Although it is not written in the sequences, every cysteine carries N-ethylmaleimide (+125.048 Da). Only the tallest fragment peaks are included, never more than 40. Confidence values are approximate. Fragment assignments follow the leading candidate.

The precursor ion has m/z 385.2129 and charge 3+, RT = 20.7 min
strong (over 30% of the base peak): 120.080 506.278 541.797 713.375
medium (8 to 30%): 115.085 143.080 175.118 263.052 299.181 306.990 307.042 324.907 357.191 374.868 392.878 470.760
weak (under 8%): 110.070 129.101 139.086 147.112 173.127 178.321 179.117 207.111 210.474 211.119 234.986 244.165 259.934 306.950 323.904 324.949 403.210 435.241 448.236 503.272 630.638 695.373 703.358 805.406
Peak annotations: 506.28 y10 2+, 541.80 y11 2+, 713.38 y7, 115.09 a2, 470.76 y9 2+, 175.12 y1, 143.08 b2, 357.19 y7 2+, 299.18 y3-H2O, 448.24 y4, 435.24 y8 2+
Match: AAAARPPAMAAR
Match confidence: 0.99
Mods: none | Chemical formula: C48H84N18O13S | Monoisotopic mass: 1152.6186 Da | Error: -1.5 ppm | Cleavages seen: 7 of 11 | Neutral mass: 1152.617 Da | Residues whose order the peaks leave open: P6-A8, M9-A11

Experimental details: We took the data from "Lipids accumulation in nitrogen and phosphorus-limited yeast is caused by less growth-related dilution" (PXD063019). Species in the dataset: Yarrowia lipolytica and Rhodotorula toruloides. Sample conditions: strain: IFO0880; material: cells; method: label-free data-dependent acquisition, Orbitrap Fusion Lumos. enzyme=trypsin. The technique used to fragment the peptides was HCD.